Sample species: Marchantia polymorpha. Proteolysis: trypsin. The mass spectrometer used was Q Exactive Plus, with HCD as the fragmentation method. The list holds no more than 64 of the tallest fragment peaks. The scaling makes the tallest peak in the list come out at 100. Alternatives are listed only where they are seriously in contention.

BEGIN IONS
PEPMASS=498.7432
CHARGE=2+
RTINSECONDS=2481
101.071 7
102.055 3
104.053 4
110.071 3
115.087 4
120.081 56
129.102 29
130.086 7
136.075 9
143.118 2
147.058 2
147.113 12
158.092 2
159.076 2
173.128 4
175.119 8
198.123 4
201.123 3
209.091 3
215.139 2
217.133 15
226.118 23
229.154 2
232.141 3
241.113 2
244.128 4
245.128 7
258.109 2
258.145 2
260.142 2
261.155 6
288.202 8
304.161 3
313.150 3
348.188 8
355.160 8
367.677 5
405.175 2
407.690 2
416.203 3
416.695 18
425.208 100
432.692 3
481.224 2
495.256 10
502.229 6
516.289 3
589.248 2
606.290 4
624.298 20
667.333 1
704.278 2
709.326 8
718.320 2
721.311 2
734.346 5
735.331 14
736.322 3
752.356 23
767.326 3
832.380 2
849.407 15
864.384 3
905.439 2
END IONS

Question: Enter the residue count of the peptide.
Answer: The peptide is 8 residues long.

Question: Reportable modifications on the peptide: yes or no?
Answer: No, nothing to report.

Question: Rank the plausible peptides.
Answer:
1. FPQEFSNK [very strong]

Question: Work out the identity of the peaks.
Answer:
m/z 101.071: imm Q
m/z 102.055: imm E
m/z 120.081: imm F
m/z 129.102: y1-H2O
m/z 130.086: y1-NH3
m/z 147.113: y1
m/z 198.123: int PQ-CO
m/z 217.133: a2
m/z 226.118: int PQ
m/z 244.128: y2-NH3
m/z 245.128: b2
m/z 258.109: int QE
m/z 261.155: y2
m/z 348.188: y3
m/z 355.160: int PQE
m/z 367.677: y6-H2O++
m/z 405.175: int QEF
m/z 416.203: y7-H2O++
m/z 416.695: y7-NH3++
m/z 425.208: y7++
m/z 495.256: y4
m/z 502.229: b4
m/z 606.290: y5-H2O
m/z 624.298: y5
m/z 718.320: b6-H2O
m/z 734.346: y6-H2O
m/z 735.331: y6-NH3
m/z 736.322: b6
m/z 752.356: y6
m/z 832.380: y7-NH3
m/z 849.407: y7

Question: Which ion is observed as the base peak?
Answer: Identity of m/z 425.208: y7++ - the last 7 residues (PQEFSNK), charge 2+.